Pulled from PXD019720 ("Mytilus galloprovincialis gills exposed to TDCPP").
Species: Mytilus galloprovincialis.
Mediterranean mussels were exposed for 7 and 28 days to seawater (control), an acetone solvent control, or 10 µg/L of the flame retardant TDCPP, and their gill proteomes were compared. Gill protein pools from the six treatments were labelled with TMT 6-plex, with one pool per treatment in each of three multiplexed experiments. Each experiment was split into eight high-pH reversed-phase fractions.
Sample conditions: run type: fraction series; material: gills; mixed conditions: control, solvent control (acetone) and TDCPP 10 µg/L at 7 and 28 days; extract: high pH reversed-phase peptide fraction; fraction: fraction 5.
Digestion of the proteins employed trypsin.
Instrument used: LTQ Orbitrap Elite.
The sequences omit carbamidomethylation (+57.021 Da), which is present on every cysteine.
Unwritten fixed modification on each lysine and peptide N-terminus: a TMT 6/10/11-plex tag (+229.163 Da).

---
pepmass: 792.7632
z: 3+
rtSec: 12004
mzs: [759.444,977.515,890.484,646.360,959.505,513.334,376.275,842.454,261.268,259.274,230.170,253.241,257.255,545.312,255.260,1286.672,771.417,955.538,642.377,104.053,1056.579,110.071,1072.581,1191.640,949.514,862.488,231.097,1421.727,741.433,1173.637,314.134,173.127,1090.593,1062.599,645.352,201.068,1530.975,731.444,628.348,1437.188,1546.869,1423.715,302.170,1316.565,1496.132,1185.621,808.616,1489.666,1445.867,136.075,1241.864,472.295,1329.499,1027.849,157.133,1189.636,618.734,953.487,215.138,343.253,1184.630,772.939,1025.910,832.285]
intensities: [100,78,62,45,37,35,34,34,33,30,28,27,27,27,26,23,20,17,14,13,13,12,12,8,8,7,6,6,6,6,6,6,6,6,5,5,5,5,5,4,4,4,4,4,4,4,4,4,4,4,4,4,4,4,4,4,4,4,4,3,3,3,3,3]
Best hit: LSDTLMSITETLAEEHK (0.99)
Modifications: only the fixed ones
Chemical formula: C97[13C]8H176N22[15N]2O35S
Theoretical neutral mass: 2375.2660 Da
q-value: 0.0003
Protein's organism: Mytilus galloprovincialis
Observed mass: 2375.268 Da
Stretches of unproven order: S2-D3
Labelled peaks: M immonium at 104.05 | H immonium at 110.07 | internal TL at 215.14 | intact tag at 230.17 | internal TE at 231.10 | internal SIT at 302.17 | b1 at 343.25 | y1 at 376.28 | y2 at 513.33 | b3 at 545.31 | b4-18 at 628.35 | y3 at 642.38 | b4 at 646.36 | a5 at 731.44 | b5-18 at 741.43 | b5 at 759.44 | y4 at 771.42 | y5 at 842.45 | a6 at 862.49 | b6 at 890.48 | a7 at 949.51 | y6 at 955.54 | b7-18 at 959.51 | b7 at 977.52 | y7 at 1056.58 | a8 at 1062.60 | b8-18 at 1072.58 | b8 at 1090.59 | b9-18 at 1173.64 | y8 at 1185.62 | b9 at 1191.64 | y9 at 1286.67 | b11 at 1421.73